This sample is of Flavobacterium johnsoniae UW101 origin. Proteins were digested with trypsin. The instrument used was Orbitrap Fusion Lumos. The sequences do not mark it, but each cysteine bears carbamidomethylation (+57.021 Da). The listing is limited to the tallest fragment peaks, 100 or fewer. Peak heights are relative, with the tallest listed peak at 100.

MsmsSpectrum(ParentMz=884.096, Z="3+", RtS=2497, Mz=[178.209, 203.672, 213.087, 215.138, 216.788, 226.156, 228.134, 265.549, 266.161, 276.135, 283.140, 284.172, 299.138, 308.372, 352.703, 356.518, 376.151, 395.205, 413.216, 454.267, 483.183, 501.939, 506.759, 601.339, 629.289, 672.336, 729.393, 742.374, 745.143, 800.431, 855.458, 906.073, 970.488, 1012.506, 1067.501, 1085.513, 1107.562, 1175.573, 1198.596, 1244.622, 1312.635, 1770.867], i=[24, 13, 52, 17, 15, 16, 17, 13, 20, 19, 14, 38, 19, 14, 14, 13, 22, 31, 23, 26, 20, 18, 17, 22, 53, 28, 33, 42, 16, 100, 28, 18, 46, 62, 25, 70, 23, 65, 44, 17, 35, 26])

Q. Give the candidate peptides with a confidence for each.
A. KPDLFQAPDYYNLDDLLTDEHK (prob. 99%)

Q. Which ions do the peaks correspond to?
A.
m/z 213.087: int. PD
m/z 215.138: int. LT
m/z 226.156: b2
m/z 228.134: int. NL
m/z 266.161: y2-H2O
m/z 276.135: int. FQ
m/z 284.172: y2
m/z 376.151: int. PDY
m/z 395.205: y3-H2O
m/z 413.216: y3
m/z 454.267: b4
m/z 483.183: int. TDEH
m/z 506.759: b9²⁺
m/z 601.339: b5
m/z 629.289: y5
m/z 672.336: int. PDLFQA
m/z 729.393: b6
m/z 742.374: y6
m/z 800.431: b7
m/z 855.458: y7
m/z 970.488: y8
m/z 1012.506: b9
m/z 1067.501: y9-H2O
m/z 1085.513: y9
m/z 1175.573: b10
m/z 1198.596: y10
m/z 1312.635: y11

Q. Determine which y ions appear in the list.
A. y2, y3, y5, y6, y7, y8, y9, y10 and y11.